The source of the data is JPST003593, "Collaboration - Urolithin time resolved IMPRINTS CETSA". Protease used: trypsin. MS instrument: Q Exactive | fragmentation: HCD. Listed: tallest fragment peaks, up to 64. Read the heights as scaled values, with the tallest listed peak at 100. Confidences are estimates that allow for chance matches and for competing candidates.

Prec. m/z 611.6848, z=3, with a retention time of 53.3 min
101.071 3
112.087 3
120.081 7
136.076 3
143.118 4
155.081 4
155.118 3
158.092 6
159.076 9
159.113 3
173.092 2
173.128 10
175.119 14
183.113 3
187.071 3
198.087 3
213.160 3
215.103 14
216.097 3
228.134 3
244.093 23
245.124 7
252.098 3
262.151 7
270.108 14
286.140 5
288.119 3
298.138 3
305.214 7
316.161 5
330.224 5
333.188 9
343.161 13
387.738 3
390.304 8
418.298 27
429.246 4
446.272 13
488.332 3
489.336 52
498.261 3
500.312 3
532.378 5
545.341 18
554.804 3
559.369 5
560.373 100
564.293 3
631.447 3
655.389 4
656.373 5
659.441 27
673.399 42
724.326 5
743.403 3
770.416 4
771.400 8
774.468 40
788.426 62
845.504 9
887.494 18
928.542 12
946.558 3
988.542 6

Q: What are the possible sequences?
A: [TMTpro]-LAAVDATVN[Deamidated]QVLASR [99%]

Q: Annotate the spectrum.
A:
101.071 imm(Q)
112.087 imm(R-17)
155.081 int(AT-18)
158.092 y1-17
159.076 int(AS)
173.092 int(AT)
175.119 y1
187.071 int(DA)
213.160 int(VL)
215.103 int(VD)
216.097 int(N[Deamidated]Q-28)
228.134 int(QV)
244.093 int(N[Deamidated]Q)
245.124 y2-17
262.151 y2
270.108 int(DAT-18)
286.140 int(AVD)
288.119 int(DAT)
305.214 tag ion
316.161 y3-17
333.188 y3
343.161 int(VN[Deamidated]Q)
390.304 a1
418.298 b1
429.246 y4-17
446.272 y4
489.336 b2
532.378 a3
545.341 y5
560.373 b3
631.447 a4
655.389 y6-18
656.373 y6-17
659.441 b4
673.399 y6
770.416 y7-18
771.400 y7-17
774.468 b5
788.426 y7
845.504 b6
887.494 y8
928.542 b7-18
946.558 b7
988.542 y9

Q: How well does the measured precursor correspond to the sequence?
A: The calculated m/z is 611.6849, so the error is -0.1 ppm.

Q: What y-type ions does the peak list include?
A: y1, y2, y3, y4, y5, y6, y7, y8 and y9.